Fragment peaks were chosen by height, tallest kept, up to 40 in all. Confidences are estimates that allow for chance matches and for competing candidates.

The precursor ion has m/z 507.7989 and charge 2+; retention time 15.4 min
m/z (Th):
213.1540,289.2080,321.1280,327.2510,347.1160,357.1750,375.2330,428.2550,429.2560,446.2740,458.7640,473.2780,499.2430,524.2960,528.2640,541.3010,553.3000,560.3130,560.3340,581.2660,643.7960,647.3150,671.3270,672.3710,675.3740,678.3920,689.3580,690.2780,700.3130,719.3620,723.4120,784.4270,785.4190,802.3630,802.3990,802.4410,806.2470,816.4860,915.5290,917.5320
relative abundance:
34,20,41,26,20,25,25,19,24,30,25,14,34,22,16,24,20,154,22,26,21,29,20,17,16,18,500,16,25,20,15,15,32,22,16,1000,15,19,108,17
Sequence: VILENATVR (almost certain)
Mods: none | Elemental formula: C44H79N13O14 | Monoisotopic mass: 1013.5869 Da | Matched intensity: 75% | Bonds covered: 6 of 8 | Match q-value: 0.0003 | Measured neutral mass: 1013.583 Da | Residues the ladder does not order: T7-R9
Peak labels:
internal LEN 357.1750
y3 375.2330
y4-H2O 428.2550
y4 446.2740
y5 560.3130
y6 689.3580
b7-H2O 723.4120
y7-H2O 784.4270
y7-NH3 785.4190
y7 802.4410
y8 915.5290

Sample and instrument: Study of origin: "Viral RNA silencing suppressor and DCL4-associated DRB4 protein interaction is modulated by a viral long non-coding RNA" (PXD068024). Biological source: Nicotiana benthamiana. The sample: material: leaf; treatment: TurboID-EYFP-p14 (bait); extract: streptavidin enrichment of biotinylated proteins; dose: 200 µM biotin; time: 40 h post-infiltration plus 6 h biotin; method: timsTOF Pro 2, DDA. Proteolytic enzyme: trypsin.